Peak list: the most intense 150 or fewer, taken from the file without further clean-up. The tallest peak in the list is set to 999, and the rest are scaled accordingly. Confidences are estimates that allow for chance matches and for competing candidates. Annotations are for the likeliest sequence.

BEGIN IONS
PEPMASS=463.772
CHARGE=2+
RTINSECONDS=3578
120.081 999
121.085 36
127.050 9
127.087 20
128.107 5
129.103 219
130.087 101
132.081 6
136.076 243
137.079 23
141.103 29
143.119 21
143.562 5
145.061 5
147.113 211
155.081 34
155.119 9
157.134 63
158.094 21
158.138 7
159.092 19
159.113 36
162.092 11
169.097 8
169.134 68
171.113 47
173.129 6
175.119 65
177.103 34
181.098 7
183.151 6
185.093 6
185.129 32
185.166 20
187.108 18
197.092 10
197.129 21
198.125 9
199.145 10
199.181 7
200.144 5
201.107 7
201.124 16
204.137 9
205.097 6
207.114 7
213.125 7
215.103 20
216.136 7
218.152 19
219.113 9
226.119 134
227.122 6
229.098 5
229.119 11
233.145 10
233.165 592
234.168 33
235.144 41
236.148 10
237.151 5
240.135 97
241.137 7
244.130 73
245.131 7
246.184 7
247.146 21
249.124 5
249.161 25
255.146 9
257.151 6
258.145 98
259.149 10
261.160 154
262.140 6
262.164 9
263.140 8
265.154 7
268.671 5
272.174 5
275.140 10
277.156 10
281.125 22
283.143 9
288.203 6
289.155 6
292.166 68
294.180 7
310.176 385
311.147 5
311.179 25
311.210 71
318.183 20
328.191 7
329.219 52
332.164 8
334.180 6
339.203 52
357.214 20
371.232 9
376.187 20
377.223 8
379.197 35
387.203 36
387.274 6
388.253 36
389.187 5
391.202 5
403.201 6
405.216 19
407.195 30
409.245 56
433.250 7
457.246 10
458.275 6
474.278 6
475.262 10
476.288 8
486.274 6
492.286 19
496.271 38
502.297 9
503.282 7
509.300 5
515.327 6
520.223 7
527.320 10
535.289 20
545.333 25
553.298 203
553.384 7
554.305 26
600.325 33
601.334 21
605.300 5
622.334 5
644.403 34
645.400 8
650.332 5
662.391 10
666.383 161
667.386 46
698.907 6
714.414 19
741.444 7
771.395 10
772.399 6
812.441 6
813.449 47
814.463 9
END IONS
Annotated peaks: 147.113 [y1 +K]; 310.176 [y2 +Y]; 409.245 [y3 +V]; 553.298 [y5 +GS]; 277.156 [y5²⁺]; 666.383 [y6 +I]; 813.449 [y7 +F]; 261.160 [b2 +LF]; 129.103 [y1-H2O]; 130.087 [y1-NH3]; 292.166 [y2-H2O]; 535.289 [y5-H2O]; 233.165 [a2]; 127.050 [GS-H2O internal]; 143.119 [IG-CO internal]; 145.061 [GS internal]; 159.113 [SV-CO internal]; 169.097 [SV-H2O internal]; 171.113 [IG internal]; 187.108 [SV internal]; 226.119 [GSV-H2O internal]; 235.144 [VY-CO internal]; 240.135 [IGS-H2O internal]; 244.130 [GSV internal]; 258.145 [IGS internal]; 263.140 [VY internal]; 318.183 [FIG internal]; 357.214 [IGSV internal]; 405.216 [FIGS internal]; 407.195 [GSVY internal]; 120.081 [imm F]; 136.076 [imm Y]; 121.085 [imm F M+1]; 137.079 [imm Y M+1]; 227.122 [GSV-H2O internal M+1]; 234.168 [a2 M+1]; 236.148 [VY-CO internal M+1]; 241.137 [IGS-H2O internal M+1]; 245.131 [GSV internal M+1]; 259.149 [IGS internal M+1]; 262.164 [b2 M+1]; 311.179 [y2 M+1]; 554.305 [y5 M+1]; 667.386 [y6 M+1]
Matches:
  LFIGSVYK (99%)
Modified residues: none
Matched intensity: 74%
Backbone bonds with an ion: 6 of 7
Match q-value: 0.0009
Protein: YD repeat protein (TDE_1558, Q73MF0)
Residues whose order the peaks leave open: G4-S5

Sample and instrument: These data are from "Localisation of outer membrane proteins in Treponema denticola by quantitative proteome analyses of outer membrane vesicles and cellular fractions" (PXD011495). Biological source: Treponema denticola ATCC 35405. Recorded for this sample: strain: ATCC 35405. Proteolytic enzyme: trypsin. The fragmentation method was HCD, and the measurements were made on Q Exactive.